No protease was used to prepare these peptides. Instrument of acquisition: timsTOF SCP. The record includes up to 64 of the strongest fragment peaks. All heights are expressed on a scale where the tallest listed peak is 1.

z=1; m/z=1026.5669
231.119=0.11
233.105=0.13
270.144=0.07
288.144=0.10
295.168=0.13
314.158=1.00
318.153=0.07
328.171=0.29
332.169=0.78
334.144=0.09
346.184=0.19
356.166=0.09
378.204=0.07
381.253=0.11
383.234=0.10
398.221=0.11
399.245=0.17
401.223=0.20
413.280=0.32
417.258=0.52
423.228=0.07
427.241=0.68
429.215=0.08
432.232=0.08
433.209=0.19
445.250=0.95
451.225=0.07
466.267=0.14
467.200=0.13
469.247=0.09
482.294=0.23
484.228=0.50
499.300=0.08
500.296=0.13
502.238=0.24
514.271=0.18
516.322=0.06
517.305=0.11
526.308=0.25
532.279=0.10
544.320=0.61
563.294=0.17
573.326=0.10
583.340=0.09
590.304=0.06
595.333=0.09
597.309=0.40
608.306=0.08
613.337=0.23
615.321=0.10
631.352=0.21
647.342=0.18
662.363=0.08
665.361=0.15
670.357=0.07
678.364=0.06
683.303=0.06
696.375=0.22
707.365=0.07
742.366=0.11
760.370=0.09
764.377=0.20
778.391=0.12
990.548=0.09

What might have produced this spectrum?
VMTLVSTYL - 99%

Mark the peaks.
  445.250 b4
  332.169 b3
  427.241 b4-H2O
  544.320 b5
  417.258 a4
  328.171 internal MTL-H2O
  526.308 b5-H2O
  613.337 b6-H2O
  631.352 b6
  346.184 internal MTL
  295.168 y2
  231.119 b2
  378.204 y3-H2O
  451.225 internal VSTY
  516.322 a5

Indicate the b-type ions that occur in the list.
b2, b3, b4, b5 and b6.

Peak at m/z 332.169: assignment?
The ion b3 gives the peak at m/z 332.169; it corresponds to the first 3 residues (VMT), charge 1+.